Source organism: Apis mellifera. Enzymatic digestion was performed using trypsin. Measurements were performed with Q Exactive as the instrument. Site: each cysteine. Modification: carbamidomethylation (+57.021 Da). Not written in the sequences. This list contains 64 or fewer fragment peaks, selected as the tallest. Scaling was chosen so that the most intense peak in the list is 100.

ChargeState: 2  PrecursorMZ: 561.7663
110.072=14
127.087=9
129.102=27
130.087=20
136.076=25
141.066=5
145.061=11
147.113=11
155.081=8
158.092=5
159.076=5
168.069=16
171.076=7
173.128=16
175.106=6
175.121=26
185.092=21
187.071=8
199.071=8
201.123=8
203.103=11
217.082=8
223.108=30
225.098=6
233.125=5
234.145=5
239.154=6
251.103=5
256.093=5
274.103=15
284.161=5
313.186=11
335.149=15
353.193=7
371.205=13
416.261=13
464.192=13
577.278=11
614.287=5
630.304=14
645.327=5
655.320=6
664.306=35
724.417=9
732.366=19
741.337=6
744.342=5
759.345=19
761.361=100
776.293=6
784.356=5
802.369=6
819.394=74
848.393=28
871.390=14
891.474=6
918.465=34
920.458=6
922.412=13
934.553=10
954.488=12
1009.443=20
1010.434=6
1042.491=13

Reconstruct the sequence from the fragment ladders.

Since the precursor at m/z 561.7663 has charge 2+, its neutral mass is 1121.518 Da.

y ions, from the C-terminus, starting at water plus a proton (19.018):
y1 147.113: +128.095 = K
y2 234.145: +87.032 = S
y3 371.205: +137.060 = H
y5 630.304: +259.099 = possibly C(+57.02) + V, or M + Q (order not shown)
y6 759.345: +129.041 = E
y7 922.412: +163.067 = Y
y8 1009.443: +87.031 = S
Whole peptide (MH+) minus the last y ion: 113.08 = L/I

Partial sequence: LSYE[259.099 Da]HSK. Any L could be I.

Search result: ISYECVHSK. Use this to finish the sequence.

259.099 Da is C(+57.02)V, whose residues add up to 259.099.
The whole peptide comes to 1121.518 Da, against 1121.518 measured.

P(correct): 99%
Labelled peaks:
* 110.072 = immonium H
* 129.102 = y1-H2O
* 130.087 = y1-NH3
* 136.076 = immonium Y
* 147.113 = y1
* 173.128 = a2
* 201.123 = b2
* 234.145 = y2
* 353.193 = y3-H2O
* 371.205 = y3
* 630.304 = y5
* 741.337 = y6-H2O
* 759.345 = y6
* 922.412 = y7
* 1009.443 = y8
Further peaks fit a co-eluting peptide: SGESPSIECR/2 at m/z 561.25, with b2 145.061, y1 175.121, b3 274.103, y2 335.149, y3 464.192, y4 577.278, y5 664.306, y6 761.361, y7 848.393